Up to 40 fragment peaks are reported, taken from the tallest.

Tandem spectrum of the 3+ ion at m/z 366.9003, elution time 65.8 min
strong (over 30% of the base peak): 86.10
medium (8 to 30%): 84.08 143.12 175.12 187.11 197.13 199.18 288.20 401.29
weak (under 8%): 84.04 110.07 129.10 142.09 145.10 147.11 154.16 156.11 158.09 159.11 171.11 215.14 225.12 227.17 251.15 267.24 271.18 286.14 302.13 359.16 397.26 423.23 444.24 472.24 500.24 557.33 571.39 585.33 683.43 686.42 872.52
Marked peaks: [(175.12, "y1 +R"), (288.20, "y2 +I"), (401.29, "y3 +I"), (571.39, "y5 +GL"), (686.42, "y6 +D"), (872.52, "y7 +K[+58.0055]"), (227.17, "b2 +LI"), (585.33, "b5 +K[+58.0055]DG"), (158.09, "y1-NH3"), (271.18, "y2-NH3"), (199.18, "a2"), (557.33, "a5"), (143.12, "internal GL-CO"), (171.11, "internal GL"), (286.14, "internal DGL"), (302.13, "internal K[+58.0055]D"), (359.16, "internal K[+58.0055]DG"), (472.24, "internal IK[+58.0055]DG"), (86.10, "L/I immonium")]
Suggested sequence: LIK[+58.0055]DGLIIR (confidence 75%); something unlisted (confidence 25%)
Precursor neutral mass: 1097.679 Da

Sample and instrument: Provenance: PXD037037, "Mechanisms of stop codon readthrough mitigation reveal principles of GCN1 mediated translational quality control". Species in the dataset: Caenorhabditis elegans and Homo sapiens. The digestion used trypsin. Note that the data were acquired on Q Exactive HF with HCD fragmentation.